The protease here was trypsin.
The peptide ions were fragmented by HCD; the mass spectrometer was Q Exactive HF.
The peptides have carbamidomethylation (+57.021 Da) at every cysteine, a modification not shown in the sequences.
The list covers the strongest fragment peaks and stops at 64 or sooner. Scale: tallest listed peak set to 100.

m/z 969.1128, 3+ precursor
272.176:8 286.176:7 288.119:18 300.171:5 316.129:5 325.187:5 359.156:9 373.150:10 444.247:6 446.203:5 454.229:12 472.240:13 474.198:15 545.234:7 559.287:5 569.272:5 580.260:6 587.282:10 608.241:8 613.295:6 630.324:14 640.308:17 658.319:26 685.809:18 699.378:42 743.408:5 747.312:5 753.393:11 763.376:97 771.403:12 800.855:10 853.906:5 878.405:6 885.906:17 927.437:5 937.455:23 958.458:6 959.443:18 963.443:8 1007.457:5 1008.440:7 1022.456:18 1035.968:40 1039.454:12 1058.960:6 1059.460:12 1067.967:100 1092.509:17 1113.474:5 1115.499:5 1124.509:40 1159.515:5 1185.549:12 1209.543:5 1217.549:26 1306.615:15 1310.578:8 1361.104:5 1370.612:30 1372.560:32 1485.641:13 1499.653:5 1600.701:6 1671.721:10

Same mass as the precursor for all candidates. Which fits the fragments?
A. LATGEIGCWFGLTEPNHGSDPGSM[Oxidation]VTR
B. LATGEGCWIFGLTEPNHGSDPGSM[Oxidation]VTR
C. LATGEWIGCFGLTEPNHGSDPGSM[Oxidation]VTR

Final answer: C, LATGEWIGCFGLTEPNHGSDPGSM[Oxidation]VTR. Per candidate, the matched b and y ions number 17 for A, 17 for B and 22 for C.

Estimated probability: 99%
Fragment annotation:
mz,ion
272.176,WI-28 internal
286.176,b3
288.119,TGE internal
300.171,WI internal
316.129,EW internal
325.187,b4-18
359.156,ATGE internal
373.150,GEW internal
444.247,a5
454.229,b5-18
472.240,b5
474.198,TGEW internal
580.260,y11^2+
608.241,PNHGSD internal
630.324,a6
640.308,b6-18
658.319,b6
685.809,y13^2+
699.378,y7-64
743.408,a7
753.393,b7-18
763.376,y7
771.403,b7
800.855,y15^2+
853.906,y17-64^2+
878.405,y8
885.906,y17^2+
927.437,y18-64^2+
958.458,y10-64
959.443,y18^2+
963.443,parent-17^3+
1007.457,y19-64^2+
1022.456,y10
1035.968,y20-64^2+
1039.454,y19^2+
1058.960,y20-18^2+
1059.460,y20-17^2+
1067.967,y20^2+
1092.509,y21-64^2+
1115.499,y21-18^2+
1124.509,y21^2+
1159.515,y11
1185.549,y22-64^2+
1217.549,y22^2+
1306.615,y13-64
1310.578,y24^2+
1361.104,y25^2+
1370.612,y13
1499.653,y14
1600.701,y15